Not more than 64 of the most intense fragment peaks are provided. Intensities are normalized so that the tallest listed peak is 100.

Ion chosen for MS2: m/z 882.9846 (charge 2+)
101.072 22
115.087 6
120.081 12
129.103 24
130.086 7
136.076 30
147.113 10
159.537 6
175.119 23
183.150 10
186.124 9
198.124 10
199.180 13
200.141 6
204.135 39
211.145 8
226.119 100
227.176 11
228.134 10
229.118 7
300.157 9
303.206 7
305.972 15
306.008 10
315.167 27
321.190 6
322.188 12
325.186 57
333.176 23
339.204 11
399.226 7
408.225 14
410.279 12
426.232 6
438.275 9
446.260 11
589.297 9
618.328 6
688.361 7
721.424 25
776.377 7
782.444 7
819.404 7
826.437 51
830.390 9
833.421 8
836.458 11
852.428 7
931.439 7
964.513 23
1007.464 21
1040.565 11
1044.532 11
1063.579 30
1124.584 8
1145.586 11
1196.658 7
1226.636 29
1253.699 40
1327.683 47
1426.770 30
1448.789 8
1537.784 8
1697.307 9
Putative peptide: IPQVTYVQDFKIEGK [very strong, 99%]
Modifications: none | Monoisotopic mass: 1763.9458 Da | Precursor mass error: +5.0 ppm | Bonds covered: 13 of 14 | Organism: Clostridioides difficile | Termini: one end was not made by the enzyme | Residues whose order the peaks leave open: F10-K11
Matched peaks:
Imm-Q: 101.072
Imm-F: 120.081
y1-H2O+: 129.103
y1-NH3+: 130.086
Imm-Y: 136.076
y1+: 147.113
a2+: 183.150
y2-H2O+: 186.124
int(PQ-CO): 198.124
int(QV-CO): 200.141
y2+: 204.135
b2+: 211.145
int(PQ): 226.119
int(QV): 228.134
int(IEG): 300.157
y3-H2O+: 315.167
b3-H2O+: 321.190
int(PQV): 325.186
y3+: 333.176
b3+: 339.204
a4+: 410.279
int(PQVT): 426.232
b4+: 438.275
y4+: 446.260
int(PQVTY): 589.297
y6+: 721.424
y14++: 826.437
y7+: 836.458
y8+: 964.513
b9+: 1044.532
y9+: 1063.579
y10+: 1226.636
y11+: 1327.683
y12+: 1426.770
y13-NH3+: 1537.784

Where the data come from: Sample organism: Clostridioides difficile 630. The sample: strain: 630; material: spores; extract: total spore proteins, urea 8 M. Digestion of the proteins employed trypsin. The instrument in this experiment was Q Exactive HF; ions were fragmented by HCD.